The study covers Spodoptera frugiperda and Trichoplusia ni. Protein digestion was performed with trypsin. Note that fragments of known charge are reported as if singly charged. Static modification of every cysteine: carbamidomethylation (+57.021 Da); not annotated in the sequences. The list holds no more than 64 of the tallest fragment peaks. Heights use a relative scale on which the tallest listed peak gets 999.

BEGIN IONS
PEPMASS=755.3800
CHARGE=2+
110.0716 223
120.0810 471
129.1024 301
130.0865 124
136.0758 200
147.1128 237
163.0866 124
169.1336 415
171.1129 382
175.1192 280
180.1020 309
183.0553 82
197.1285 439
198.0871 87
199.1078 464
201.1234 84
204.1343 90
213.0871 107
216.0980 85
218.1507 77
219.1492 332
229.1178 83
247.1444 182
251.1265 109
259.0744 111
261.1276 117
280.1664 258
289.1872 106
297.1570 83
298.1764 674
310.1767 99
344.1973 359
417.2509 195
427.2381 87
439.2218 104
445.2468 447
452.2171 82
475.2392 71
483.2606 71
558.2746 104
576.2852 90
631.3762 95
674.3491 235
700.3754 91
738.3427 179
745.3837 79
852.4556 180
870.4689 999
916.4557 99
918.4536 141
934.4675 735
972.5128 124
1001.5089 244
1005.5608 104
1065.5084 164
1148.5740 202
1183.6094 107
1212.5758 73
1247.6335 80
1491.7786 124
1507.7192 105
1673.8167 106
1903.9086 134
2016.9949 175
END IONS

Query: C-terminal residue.
K, lysine.

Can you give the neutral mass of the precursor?
1508.745 Da, found by subtracting 1.00728 from the m/z and multiplying the difference by 2.

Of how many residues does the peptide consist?
The peptide has 14 residues.

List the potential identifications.
TPVFMPVGTQGTM[Oxidation]K
ID confidence: highly likely

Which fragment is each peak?
120.0810 imm(F); 129.1024 y1-18; 130.0865 y1-17; 147.1128 y1; 171.1129 a2; 199.1078 b2; 280.1664 b3-18; 298.1764 b3; 344.1973 PVF internal; 417.2509 a4; 427.2381 b4-18; 445.2468 b4; 452.2171 y4; 475.2392 PVFM internal; 558.2746 b5-18; 576.2852 b5; 674.3491 y7-64; 738.3427 y7; 870.4689 y9-64; 916.4557 y9-18; 934.4675 y9; 1001.5089 y10-64; 1065.5084 y10; 1148.5740 y11-64; 1212.5758 y11

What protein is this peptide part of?
Queuine tRNA-ribosyltransferase catalytic subunit 1 (SFRICE_000744, A0A2H1WD50, Spodoptera frugiperda), residues 35 to 48; number of other genes with the same peptide: 2.